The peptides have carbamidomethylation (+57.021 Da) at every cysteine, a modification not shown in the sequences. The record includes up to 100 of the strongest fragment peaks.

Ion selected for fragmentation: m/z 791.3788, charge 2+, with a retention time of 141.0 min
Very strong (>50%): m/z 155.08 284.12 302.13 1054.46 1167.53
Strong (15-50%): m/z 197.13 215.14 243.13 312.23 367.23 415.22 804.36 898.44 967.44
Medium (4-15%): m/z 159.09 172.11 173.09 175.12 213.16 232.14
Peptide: ATEIISYWQEEGR, probability 99%
Elemental formula: C70H104N18O24
Precursor error: -2.6 ppm
Bonds covered: 8 of 12
Observed mass: 1580.743 Da
Peak labels:
1054.46: y8
284.12: b3-H2O
1167.53: y9
302.13: b3
155.08: b2-H2O
804.36: y6
967.44: y7
415.22: b4
243.13: int. EI
215.14: int. EI-CO
175.12: y1
159.09: immonium W
232.14: y2
173.09: b2

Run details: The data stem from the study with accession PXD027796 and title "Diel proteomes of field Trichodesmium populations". Conditions of this sample: organism: Trichodesmium; material: colonies of mixed morphology; setting: open ocean surface, subtropical Atlantic; extract: SDS protein extract, tryptic digest. The protease here was trypsin. These spectra were measured on Q Exactive HF.